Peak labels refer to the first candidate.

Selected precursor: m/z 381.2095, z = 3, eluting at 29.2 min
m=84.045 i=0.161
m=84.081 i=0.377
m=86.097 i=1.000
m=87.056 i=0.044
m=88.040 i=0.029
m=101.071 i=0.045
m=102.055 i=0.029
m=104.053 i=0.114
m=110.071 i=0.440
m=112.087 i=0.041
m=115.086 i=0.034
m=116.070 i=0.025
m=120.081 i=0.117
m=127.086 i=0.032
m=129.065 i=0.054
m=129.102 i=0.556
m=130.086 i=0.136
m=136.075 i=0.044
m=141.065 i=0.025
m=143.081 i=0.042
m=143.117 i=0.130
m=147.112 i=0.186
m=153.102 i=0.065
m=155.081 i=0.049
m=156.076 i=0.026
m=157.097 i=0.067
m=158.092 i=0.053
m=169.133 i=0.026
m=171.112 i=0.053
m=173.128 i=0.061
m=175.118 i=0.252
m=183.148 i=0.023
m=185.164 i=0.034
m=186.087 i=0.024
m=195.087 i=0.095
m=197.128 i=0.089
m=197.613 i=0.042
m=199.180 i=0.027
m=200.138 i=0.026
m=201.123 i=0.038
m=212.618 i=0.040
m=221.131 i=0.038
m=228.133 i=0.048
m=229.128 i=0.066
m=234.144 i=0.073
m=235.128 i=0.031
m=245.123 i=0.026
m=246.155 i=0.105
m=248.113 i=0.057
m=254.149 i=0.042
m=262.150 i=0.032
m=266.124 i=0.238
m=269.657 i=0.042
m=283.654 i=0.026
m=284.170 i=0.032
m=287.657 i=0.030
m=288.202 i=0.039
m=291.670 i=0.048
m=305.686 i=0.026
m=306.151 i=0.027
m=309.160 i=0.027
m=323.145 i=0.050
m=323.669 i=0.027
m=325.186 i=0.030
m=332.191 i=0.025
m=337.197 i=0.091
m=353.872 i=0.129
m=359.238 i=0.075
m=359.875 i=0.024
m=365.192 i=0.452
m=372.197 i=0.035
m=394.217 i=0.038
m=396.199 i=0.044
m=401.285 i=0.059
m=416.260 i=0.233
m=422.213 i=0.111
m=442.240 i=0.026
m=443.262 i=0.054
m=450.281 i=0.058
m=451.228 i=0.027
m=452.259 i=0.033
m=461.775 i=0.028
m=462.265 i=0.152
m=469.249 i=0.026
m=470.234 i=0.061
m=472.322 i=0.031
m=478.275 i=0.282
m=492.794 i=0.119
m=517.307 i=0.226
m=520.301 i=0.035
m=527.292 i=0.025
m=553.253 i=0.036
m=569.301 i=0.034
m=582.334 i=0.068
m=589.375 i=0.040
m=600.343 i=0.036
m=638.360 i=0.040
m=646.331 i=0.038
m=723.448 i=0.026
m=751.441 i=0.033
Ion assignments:
* 86.10 = imm. L/I
* 101.07 = GA-CO internal
* 104.05 = imm. M
* 110.07 = imm. H
* 112.09 = imm. R-NH3
* 129.07 = GA internal
* 143.12 = AV-CO internal
* 158.09 = y1-NH3
* 171.11 = AV internal
* 175.12 = y1
* 195.09 = b2
* 228.13 = GAV internal
* 229.13 = y2-NH3
* 246.16 = y2
* 248.11 = b3-H2O
* 266.12 = b3
* 323.67 = y6-H2O++
* 337.20 = a4
* 359.24 = y3
* 359.88 = p-CH4SO+++
* 365.19 = b4
* 416.26 = y4
* 450.28 = a5
* 478.28 = b5
* 517.31 = y5
* 600.34 = y6-CH4SO
* 646.33 = y6-H2O
Rank 1: HGAVIM[+15.9949]TGIAR
Certainty: 0.99
PTMs: oxidation on M6 | Calculated mass: 1140.6074 Da | Precursor mass error: -0.6 ppm | Matched intensity: 49% | Bond coverage: 9 of 10 | Measured neutral mass: 1140.607 Da

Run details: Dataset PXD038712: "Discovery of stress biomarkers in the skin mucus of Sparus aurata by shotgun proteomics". The sample material stems from Sparus aurata. Conditions of this sample: material: skin mucus; treatment: hypoxia. The peptides result from digestion with trypsin. The mass spectrometer was Q Exactive.